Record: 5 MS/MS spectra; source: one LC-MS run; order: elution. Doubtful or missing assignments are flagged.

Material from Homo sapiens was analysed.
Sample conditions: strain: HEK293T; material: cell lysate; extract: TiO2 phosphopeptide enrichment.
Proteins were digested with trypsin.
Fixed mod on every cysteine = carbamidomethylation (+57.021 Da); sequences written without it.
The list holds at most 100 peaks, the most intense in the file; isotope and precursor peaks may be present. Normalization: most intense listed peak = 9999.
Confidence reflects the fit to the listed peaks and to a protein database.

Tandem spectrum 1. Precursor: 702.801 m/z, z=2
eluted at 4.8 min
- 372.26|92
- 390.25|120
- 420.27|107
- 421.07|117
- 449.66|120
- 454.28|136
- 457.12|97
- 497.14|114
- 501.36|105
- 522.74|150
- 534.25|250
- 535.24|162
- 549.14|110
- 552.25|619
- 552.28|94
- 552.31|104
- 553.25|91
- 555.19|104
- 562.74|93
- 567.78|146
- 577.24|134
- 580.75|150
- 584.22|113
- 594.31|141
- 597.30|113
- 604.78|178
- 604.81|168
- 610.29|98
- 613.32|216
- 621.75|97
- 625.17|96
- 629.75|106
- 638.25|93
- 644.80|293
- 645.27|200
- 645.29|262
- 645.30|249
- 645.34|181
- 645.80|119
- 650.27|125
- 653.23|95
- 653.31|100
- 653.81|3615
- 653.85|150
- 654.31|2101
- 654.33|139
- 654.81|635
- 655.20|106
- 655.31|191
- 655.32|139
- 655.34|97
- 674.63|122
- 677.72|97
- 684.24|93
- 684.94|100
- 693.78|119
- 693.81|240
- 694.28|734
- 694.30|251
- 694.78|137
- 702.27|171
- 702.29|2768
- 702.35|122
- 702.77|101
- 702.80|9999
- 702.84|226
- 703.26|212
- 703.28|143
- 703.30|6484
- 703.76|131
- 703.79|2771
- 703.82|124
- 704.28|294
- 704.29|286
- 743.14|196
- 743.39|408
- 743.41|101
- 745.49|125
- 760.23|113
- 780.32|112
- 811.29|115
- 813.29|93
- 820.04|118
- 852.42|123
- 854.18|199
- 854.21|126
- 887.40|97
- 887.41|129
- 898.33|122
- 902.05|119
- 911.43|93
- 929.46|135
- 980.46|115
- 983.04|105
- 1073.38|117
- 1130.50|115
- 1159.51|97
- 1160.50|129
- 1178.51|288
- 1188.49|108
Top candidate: KS(+79.97)EEEQSSSSVK (very low)
Assignments: b7++ = 449.66, b11-H3PO4++ = 580.75, y6 = 594.31, b11++ = 629.75, p-H3PO4++ = 653.81, p-H3PO4++ 13C = 654.31, p-H3PO4++ 13C2 = 654.81, p-H3PO4++ 13C3 = 655.32, p-H2O++ = 693.81, p-NH3++ = 694.28, p-NH3++ 13C = 694.78, p++ = 702.80, b6 = 811.29, b8-H3PO4 = 887.40, b7 = 898.33, y9 = 980.46, b11-H3PO4 = 1160.50, y11-H3PO4 = 1178.51

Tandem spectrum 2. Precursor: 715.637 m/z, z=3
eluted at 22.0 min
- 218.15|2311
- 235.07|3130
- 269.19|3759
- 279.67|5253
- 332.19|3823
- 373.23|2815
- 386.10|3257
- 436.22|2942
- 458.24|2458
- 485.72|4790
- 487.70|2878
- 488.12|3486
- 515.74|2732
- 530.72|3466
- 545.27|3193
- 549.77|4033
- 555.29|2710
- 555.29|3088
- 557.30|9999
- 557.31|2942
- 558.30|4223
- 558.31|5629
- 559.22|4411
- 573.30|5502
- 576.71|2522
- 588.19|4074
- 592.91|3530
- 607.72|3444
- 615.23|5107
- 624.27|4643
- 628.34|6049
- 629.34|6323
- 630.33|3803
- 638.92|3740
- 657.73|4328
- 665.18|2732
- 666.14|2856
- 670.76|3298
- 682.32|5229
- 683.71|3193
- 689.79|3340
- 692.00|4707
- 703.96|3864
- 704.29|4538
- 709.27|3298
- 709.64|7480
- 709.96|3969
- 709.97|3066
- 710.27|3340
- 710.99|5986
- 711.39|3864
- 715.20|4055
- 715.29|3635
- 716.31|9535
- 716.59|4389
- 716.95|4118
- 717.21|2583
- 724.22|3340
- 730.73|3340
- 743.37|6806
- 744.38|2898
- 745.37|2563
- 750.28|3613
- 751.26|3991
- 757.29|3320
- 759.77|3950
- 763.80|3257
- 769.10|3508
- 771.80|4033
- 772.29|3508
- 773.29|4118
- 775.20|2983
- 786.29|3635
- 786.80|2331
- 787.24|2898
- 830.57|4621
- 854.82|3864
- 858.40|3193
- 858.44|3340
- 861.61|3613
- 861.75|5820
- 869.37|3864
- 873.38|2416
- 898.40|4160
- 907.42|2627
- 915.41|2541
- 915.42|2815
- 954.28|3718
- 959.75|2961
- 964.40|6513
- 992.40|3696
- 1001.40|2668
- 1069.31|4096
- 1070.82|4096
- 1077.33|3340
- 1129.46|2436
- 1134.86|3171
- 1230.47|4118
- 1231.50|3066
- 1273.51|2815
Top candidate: KWSNIY(+79.97)EDNGDDAPQNAK (high)
Assignments: y2 = 218.15, y3 = 332.19, y5 = 557.31, y6 = 628.34, b5 = 629.34, p-H2O+++ = 709.64, p-NH3+++ = 709.96, p-H2O+++ 13C = 709.97, y7 = 743.37, y7 13C = 744.38, y7 13C2 = 745.37, b12-H2O++ = 750.28, b13-NH3++ = 786.29, y8 = 858.40, y9-NH3 = 898.40, y9 = 915.41, b16++ = 964.40, b7 = 1001.40, b9 = 1230.47, y12 = 1273.51

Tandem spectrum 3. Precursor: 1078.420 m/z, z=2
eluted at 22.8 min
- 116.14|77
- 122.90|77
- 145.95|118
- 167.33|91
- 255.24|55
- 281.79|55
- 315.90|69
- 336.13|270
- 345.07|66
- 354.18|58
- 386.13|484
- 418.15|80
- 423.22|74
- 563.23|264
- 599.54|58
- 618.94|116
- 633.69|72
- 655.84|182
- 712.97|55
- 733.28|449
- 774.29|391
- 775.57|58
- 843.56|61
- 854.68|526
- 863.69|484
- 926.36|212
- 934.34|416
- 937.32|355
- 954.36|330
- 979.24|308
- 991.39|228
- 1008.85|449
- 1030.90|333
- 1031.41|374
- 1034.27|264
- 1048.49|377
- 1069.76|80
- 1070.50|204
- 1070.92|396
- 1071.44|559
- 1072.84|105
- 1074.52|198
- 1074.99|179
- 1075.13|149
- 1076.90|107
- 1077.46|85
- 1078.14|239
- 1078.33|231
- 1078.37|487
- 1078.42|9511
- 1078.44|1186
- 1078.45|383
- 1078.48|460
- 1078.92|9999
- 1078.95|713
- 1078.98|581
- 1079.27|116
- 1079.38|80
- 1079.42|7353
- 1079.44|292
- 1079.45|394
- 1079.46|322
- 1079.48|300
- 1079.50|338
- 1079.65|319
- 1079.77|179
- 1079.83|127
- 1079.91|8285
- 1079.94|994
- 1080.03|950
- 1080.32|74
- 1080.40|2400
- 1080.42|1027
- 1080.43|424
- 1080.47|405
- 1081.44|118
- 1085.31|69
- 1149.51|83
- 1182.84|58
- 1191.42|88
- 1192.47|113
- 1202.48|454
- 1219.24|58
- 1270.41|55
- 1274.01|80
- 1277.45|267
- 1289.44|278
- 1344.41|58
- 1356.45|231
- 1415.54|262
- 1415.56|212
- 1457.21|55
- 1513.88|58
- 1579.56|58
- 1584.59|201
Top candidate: MGGPYGGGNYGPGGSGGSGGY(+79.97)GGR (low)
Assignments: b6 = 563.23, y7 = 733.28, b9-NH3 = 774.29, y10 = 934.34, b10 = 954.36, y11 = 991.39, y14 = 1202.48

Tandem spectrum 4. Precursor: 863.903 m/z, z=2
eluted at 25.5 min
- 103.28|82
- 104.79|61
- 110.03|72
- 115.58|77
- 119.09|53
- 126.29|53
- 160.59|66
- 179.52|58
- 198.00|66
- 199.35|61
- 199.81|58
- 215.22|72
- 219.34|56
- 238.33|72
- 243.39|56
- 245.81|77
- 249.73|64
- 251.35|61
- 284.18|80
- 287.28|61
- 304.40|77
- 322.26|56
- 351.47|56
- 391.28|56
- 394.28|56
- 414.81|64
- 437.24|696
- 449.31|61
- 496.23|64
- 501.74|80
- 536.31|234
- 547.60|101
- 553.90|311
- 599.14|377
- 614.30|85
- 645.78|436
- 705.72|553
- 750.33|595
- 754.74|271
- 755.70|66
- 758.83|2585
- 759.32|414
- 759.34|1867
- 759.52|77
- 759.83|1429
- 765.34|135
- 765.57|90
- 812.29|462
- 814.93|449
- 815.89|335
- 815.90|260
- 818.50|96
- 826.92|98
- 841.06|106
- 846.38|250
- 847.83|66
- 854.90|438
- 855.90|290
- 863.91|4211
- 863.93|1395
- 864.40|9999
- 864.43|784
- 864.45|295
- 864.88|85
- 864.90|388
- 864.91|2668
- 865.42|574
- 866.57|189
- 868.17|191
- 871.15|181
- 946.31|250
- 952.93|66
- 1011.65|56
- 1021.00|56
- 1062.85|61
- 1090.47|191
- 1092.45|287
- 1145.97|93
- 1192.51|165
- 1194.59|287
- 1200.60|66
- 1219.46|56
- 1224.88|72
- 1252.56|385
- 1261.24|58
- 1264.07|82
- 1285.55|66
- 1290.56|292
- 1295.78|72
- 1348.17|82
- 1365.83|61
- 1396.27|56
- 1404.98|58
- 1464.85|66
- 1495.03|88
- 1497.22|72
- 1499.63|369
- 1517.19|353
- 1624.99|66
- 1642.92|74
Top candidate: not identified

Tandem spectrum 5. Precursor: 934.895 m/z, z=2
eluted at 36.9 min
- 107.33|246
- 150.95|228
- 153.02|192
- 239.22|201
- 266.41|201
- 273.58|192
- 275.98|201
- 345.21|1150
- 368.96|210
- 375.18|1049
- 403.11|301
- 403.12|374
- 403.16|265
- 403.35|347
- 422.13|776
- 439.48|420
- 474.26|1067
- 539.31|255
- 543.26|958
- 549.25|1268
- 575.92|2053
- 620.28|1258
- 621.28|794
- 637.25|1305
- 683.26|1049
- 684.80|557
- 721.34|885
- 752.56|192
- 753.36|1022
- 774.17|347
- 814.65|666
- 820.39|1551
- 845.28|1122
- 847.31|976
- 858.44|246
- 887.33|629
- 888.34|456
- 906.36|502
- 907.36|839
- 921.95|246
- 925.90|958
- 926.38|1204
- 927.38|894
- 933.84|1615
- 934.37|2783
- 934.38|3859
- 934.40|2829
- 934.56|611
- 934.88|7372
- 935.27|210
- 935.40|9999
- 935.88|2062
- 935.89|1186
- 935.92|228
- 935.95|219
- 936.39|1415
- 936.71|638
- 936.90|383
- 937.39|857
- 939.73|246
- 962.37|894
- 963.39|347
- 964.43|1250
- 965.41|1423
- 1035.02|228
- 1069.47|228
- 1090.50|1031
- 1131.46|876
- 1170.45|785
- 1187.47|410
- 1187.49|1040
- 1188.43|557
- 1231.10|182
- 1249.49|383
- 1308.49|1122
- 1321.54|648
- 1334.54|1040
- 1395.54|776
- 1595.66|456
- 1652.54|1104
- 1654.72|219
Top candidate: CIVTSTY(+79.97)GWTANMER (high)
Assignments: b5-H2O = 543.26, y4 = 549.25, y5 = 620.28, y5 13C = 621.28, y6 = 721.34, b7-H2O = 887.33, b7-H2O 13C = 888.34, p-H2O++ = 925.90, p-NH3++ = 926.38, a8 = 934.37, b8 = 962.37, y8 = 964.43, b10 = 1249.49, y10 = 1308.49, y11 = 1395.54, y13 = 1595.66